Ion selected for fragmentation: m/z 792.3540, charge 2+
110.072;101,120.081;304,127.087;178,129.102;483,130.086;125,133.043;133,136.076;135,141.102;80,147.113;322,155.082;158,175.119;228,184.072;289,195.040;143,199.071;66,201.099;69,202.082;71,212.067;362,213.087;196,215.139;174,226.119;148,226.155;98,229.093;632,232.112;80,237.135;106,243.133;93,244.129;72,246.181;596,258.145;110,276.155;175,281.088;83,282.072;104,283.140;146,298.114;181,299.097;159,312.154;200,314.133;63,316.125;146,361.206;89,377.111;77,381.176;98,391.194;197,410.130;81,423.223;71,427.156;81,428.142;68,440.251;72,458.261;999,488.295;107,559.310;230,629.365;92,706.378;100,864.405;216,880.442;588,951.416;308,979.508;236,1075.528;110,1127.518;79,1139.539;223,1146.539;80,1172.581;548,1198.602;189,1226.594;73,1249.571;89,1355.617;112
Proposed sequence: NNSEC(cam)VSSFTPDVK (confident, 99%)
Mods: carbamidomethylation on C5
Precursor mass error: +0.1 ppm
Explained intensity: 60%
Neutral mass: 1582.693 Da
Residues whose order the peaks leave open: none
Ion assignments: 458.261 = y4 | 229.093 = b2 | 246.181 = y2 | 880.442 = y8 | 129.102 = y1-H2O | 212.067 = b2-NH3 | 147.113 = y1 | 120.081 = immonium F | 184.072 = internal NS-H2O | 979.508 = y9 | 559.310 = y5 | 1139.539 = y10 | 312.154 = internal PDV | 213.087 = internal PD | 298.114 = b3-H2O | 299.097 = b3-NH3 | 316.125 = b3 | 133.043 = immonium C(cam) | 130.086 = y1-NH3 | 1355.617 = y12 | 706.378 = y6 | 361.206 = y3 | 427.156 = b4-H2O | 377.111 = internal SEC(cam) | 440.251 = y4-H2O | 202.082 = internal NS | 201.099 = a2 | 428.142 = b4-NH3 | 314.133 = internal TPD

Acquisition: Species listed for the study: Spodoptera frugiperda and Trichoplusia ni. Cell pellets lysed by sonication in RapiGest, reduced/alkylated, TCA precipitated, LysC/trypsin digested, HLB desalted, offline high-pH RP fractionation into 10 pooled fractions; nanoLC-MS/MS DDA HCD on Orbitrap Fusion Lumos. Sample details: strain: Sf21; material: cells; extract: tryptic peptides, high pH reversed-phase prefractionated; method: MaxQuant Andromeda peak list, HCD FTMS. The digest was prepared with trypsin. Fragment m/z values are singly charged equivalents where a charge could be assigned, and as recorded otherwise.